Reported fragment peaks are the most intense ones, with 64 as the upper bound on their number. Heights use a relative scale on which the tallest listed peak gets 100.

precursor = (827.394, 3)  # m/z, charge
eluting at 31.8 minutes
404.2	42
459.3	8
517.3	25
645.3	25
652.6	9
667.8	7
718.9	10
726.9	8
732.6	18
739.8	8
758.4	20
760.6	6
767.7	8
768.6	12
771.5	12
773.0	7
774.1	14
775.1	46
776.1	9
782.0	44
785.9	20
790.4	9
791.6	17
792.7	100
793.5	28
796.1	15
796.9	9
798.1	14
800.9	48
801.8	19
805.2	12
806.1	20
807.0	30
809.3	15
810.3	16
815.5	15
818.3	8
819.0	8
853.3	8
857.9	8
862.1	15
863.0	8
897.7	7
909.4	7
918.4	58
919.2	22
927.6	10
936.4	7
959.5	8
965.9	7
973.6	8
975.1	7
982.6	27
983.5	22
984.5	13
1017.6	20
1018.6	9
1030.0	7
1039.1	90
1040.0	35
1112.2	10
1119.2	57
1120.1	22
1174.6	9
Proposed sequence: KSGILEESC(+57.02)LGC(+57.02)EVC(+57.02)LQIC(+57.02)PK
ID confidence: very strong
Alternatives: none found
Mods: carbamidomethylation on C9, carbamidomethylation on C12, carbamidomethylation on C15 and carbamidomethylation on C19
Calculated monoisotopic mass: 2479.1579 Da
Backbone bonds with an ion: 10 of 20
Neutral mass: 2479.160 Da
Residues the ladder does not order: K1-S8, C9-G11, P20-K21
Marked peaks: y3+ = 404.2 | y4+ = 517.3 | y5+ = 645.3 | y6+ = 758.4 | y7+ = 918.4 | y8+ = 1017.6 | y13++ = 819.0 | b11+ = 1174.6 | b12++ = 667.8 | b13++ = 732.6 | b14++ = 782.0 | b18++ = 1039.1 | b19++ = 1119.2 | b14-H2O++ = 773.0 | b16-H2O++ = 909.4 | b17-H2O++ = 973.6 | b18-H2O++ = 1030.0 | b15++ or y14++ = 862.1 | b17++ or y16-H2O++ = 982.6 | y8+ M+1 = 1018.6

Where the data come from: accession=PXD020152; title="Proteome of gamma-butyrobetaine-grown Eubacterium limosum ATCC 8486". Species sampled: Eubacterium limosum. Conditions of this sample: strain: ATCC 8486; genome: CP019962.1; material: cells; treatment: gamma-butyrobetaine as growth substrate; dose: 50 mM; medium: defined anaerobic low salt medium. Digested with trypsin. Source instrument: Orbitrap Fusion. Fragments were measured at unit resolution, so match them within 0.5 m/z.